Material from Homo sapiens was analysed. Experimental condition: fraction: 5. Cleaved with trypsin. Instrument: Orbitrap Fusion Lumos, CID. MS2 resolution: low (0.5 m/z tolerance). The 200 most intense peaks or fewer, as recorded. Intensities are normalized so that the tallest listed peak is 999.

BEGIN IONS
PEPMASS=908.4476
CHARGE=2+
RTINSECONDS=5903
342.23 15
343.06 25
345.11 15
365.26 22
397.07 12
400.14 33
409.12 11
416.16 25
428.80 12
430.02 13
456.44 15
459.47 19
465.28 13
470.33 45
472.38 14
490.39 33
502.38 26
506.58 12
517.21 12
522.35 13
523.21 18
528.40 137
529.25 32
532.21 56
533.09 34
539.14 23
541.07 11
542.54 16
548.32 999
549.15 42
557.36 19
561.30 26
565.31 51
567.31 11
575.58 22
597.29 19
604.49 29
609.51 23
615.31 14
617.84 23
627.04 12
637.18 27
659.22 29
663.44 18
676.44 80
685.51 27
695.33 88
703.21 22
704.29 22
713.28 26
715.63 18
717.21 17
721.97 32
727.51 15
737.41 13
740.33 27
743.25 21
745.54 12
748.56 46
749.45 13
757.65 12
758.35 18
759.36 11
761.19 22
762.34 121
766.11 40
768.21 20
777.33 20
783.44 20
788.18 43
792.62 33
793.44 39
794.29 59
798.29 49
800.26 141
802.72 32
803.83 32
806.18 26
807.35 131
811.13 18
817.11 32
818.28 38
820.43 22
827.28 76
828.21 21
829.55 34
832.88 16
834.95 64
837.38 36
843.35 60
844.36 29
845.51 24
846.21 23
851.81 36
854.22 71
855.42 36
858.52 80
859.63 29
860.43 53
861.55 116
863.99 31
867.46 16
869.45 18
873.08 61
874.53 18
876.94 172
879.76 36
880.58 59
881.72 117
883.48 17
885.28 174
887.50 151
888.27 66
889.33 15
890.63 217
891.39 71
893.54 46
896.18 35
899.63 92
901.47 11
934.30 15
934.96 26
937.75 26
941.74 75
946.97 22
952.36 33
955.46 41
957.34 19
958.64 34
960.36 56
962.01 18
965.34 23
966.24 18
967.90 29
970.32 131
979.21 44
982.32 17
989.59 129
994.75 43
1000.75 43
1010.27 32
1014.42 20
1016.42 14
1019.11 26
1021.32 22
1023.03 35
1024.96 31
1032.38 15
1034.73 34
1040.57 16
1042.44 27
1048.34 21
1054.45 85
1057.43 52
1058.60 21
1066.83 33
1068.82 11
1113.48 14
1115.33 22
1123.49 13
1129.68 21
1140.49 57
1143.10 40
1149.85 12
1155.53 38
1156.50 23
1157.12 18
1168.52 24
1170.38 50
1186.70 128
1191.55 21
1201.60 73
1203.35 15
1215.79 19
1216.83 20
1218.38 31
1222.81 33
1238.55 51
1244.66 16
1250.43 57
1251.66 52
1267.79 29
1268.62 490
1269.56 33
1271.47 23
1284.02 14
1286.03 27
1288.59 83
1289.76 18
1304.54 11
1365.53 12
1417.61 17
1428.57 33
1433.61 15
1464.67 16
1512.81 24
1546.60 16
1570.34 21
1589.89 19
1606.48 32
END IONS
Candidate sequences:
#1 [TMT6plex]-GLQSFVQC[Trioxidation]QPFER (0.90)
PTMs: a TMT 6/10/11-plex tag on the N-terminus and trioxidation on C8; Formula: C76[13C]4H123N20[15N]O25S; Calculated mass: 1814.8824 Da; Precursor mass error: -1.0 ppm; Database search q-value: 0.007; Organism: Homo sapiens; Order taken from the database: G1-Q3, P10-F11, E12-R13
Ion assignments: 528.40 b3, 529.25 b3 M+1, 548.32 y4, 549.15 y4 M+1, 676.44 y5, 762.34 b5, 827.28 y6, 828.21 y6 M+1, 861.55 b6, 899.63 parent-H2O^2, 955.46 y7, 989.59 b7, 1054.45 y8, 1140.49 b8, 1201.60 y9, 1268.62 b9, 1269.56 b9 M+1, 1288.59 y10, 1289.76 y10 M+1, 1512.81 b11